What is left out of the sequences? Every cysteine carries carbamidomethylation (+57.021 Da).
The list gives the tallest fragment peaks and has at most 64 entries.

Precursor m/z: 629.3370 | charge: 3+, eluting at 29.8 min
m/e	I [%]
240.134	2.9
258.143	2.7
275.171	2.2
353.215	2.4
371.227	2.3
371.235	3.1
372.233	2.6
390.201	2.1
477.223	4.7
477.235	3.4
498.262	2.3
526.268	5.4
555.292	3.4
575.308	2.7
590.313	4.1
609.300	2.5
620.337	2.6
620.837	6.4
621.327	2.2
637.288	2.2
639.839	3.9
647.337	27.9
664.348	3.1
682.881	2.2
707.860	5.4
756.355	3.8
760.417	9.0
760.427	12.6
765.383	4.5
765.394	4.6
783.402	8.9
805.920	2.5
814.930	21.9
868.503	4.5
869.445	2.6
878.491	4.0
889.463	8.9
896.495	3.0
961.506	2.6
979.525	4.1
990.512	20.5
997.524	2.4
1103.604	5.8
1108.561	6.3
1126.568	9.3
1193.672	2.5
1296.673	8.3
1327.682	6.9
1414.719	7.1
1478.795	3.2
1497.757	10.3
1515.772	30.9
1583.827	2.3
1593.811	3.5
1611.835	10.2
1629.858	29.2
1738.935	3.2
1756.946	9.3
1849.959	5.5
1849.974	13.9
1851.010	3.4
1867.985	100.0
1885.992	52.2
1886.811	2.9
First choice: EKITSSHLTELGLSDQK (confidence 99%)
Chemical formula: C80H136N22O30; Error: +5.2 ppm; Cleavages seen: 15 of 16; Neutral mass: 1884.989 Da; Order not shown by the fragments: Q16-K17
Annotation:
240.134	b2-H2O
258.143	b2
275.171	y2
353.215	b3-H2O
371.227	b3
390.201	y3
477.235	y4
590.313	y5
620.337	b11²⁺
620.837	y11²⁺
639.839	b12-H2O²⁺
647.337	y6
664.348	y12²⁺
707.860	y13²⁺
760.417	y7
765.394	b7-H2O
783.402	b7
805.920	y15-H2O²⁺
814.930	y15²⁺
889.463	y8
896.495	b8
979.525	b9-H2O
990.512	y9
997.524	b9
1103.604	y10
1108.561	b10-H2O
1126.568	b10
1296.673	b12
1327.682	y12
1414.719	y13
1478.795	b14-H2O
1497.757	y14-H2O
1515.772	y14
1583.827	a15
1593.811	b15-H2O
1611.835	b15
1738.935	y16-H2O
1756.946	y16
1885.992	p

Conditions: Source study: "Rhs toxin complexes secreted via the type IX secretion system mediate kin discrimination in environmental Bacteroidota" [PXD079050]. Taxon: Chryseobacterium nematophagum. Experimental condition: material: culture supernatant (secreted proteins); genotype: wild type; time: overnight culture; extract: TCA precipitation. The protease here was trypsin. Instrument: timsTOF HT.